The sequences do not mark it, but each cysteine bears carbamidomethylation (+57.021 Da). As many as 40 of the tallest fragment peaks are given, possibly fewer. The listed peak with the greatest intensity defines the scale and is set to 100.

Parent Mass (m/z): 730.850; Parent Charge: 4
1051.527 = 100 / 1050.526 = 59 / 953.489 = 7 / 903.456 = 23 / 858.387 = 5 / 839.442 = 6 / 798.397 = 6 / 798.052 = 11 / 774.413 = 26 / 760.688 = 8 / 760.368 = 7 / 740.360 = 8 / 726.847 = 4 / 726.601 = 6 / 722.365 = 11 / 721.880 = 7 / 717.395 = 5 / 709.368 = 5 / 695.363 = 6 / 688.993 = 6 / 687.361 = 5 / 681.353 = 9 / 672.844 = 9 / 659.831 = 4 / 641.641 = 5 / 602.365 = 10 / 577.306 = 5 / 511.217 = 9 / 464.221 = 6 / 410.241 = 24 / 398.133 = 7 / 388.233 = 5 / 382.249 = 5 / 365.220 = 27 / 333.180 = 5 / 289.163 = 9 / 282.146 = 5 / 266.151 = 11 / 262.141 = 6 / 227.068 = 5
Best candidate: EDGNILGHKLEYN[-17.0265]YNSHNVYIMADK
Estimated confidence: 0.15
Could also be: EDGNILGHKLEYNYN[-17.0265]SHNVYIMADK 0.15
The peaks do not settle the modification site.
Observed mass: 2919.371 Da
Annotation under the best match:
  227.07 b2-H2O
  262.14 y2
  333.18 y3
  398.13 b4-H2O
  464.22 y4
  511.22 b5-H2O
  577.31 y5
  722.37 y6-H2O
  726.60 precursor-NH3^4+
  726.85 precursor-NH3^4+ 13C
  760.37 y19^3+
  798.05 y20^3+
  839.44 y7
  953.49 y8

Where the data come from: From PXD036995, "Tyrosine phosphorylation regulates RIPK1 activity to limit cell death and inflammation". Material from Homo sapiens was analysed. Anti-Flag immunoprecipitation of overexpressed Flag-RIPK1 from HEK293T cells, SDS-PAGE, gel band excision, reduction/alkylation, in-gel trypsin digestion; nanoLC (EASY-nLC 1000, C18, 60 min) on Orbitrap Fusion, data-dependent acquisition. The sample: strain: HEK293T; material: cells; genotype: overexpression of Flag-tagged human RIPK1; treatment: anti-Flag pull-down of Flag-RIPK1; extract: anti-Flag immunoprecipitate, in-gel tryptic digest. Cleavage enzyme: trypsin. Recorded with HCD fragmentation (instrument: Orbitrap Fusion).